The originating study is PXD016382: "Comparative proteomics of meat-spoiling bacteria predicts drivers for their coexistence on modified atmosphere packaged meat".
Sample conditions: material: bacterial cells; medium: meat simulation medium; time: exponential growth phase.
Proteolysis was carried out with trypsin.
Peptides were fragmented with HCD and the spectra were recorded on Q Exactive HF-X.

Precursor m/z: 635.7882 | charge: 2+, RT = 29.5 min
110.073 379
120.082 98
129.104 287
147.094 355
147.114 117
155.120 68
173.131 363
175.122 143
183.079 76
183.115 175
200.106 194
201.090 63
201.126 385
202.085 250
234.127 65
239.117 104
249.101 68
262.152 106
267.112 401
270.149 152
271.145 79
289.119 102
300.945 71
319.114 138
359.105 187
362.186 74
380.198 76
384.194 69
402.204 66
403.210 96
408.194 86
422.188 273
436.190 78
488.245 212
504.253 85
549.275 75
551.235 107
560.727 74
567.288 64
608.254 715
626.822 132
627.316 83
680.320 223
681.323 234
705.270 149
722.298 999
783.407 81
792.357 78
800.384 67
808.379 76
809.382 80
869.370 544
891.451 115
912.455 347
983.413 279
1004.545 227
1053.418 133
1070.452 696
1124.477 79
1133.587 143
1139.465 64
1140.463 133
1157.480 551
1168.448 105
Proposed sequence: ISSNFNGEC[+57.0215]SR
Confidence: 0.99
Lower-ranked matches: none
Calculated monoisotopic mass: 1269.5408 Da
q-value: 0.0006
Source protein: Glycerol dehydrogenase (RAK27_13715, A0AAW9K559)
Residues: 60-70
Species: Carnobacterium maltaromaticum
Measured neutral mass: 1269.562 Da
Peptide ends: one end was not made by the enzyme
Stretches of unproven order: none
Peak assignments: 175.122 -> y1, 262.152 -> y2, 422.188 -> y3, 551.235 -> y4, 608.254 -> y5, 722.298 -> y6, 869.370 -> y7, 983.413 -> y8, 1070.452 -> y9, 1157.480 -> y10, 201.126 -> b2, 402.204 -> b4, 549.275 -> b5, 705.270 -> y6-NH3, 1053.418 -> y9-NH3, 1139.465 -> y10-H2O, 1140.463 -> y10-NH3, 183.115 -> b2-H2O, 270.149 -> b3-H2O, 384.194 -> b4-H2O, 173.131 -> a2, 202.085 -> int SN, 289.119 -> int SSN, 436.190 -> int SSNF, 120.082 -> imm F